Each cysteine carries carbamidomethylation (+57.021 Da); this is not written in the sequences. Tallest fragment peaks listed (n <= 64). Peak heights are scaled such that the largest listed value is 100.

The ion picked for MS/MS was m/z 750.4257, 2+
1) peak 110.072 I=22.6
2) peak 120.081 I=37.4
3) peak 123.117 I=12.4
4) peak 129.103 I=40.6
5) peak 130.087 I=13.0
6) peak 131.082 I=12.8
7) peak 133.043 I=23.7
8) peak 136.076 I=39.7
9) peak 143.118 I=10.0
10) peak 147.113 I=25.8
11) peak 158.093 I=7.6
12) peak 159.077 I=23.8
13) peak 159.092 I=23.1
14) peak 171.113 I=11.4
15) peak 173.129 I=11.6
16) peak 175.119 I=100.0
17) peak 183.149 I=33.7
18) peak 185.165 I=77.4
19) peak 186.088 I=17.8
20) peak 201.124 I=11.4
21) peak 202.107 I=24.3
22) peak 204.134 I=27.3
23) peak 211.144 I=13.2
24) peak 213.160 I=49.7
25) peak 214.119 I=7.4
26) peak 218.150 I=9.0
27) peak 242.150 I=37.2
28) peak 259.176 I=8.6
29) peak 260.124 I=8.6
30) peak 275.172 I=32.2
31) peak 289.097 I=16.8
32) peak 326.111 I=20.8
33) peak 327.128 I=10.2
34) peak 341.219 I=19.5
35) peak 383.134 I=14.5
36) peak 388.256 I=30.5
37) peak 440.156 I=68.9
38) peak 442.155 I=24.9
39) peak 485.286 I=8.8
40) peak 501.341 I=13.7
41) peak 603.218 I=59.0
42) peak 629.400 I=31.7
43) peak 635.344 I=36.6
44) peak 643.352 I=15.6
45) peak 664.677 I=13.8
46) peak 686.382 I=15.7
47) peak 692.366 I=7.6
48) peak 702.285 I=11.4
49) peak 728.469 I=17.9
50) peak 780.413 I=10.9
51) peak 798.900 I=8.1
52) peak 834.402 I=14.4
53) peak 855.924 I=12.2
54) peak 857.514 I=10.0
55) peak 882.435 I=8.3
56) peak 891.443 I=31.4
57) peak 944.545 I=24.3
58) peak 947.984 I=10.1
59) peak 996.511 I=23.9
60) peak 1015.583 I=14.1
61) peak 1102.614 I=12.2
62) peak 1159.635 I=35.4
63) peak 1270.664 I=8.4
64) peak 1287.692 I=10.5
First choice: VLQGSASEVGAILAGK (secure, 99%)
PTMs: none; Elemental formula: C65H114N18O22; Bond coverage: 13 of 15; From protein: PCI domain-containing protein (Esi_0244_0005, D7FT21); Species: Ectocarpus siliculosus; Precursor neutral mass: 1498.837 Da; Order taken from the database: V1-L2, G10-A11
Matched peaks:
y1: 147.113
y2: 204.134
y3: 275.172
y4: 388.256
y5: 501.341
y7: 629.400
y8: 728.469
y9: 857.514
y10: 944.545
y11: 1015.583
y12: 1102.614
y13: 1159.635
y14: 1287.692
b2: 213.160
b3: 341.219
y1-H2O: 129.103
y1-NH3: 130.087
y14-NH3: 1270.664
y14-H2O 2+: 635.344
a2: 185.165
internal-GAI: 242.150

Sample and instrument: organism=Ectocarpus siliculosus. enzyme=trypsin. Acquired on Q Exactive HF-X with HCD.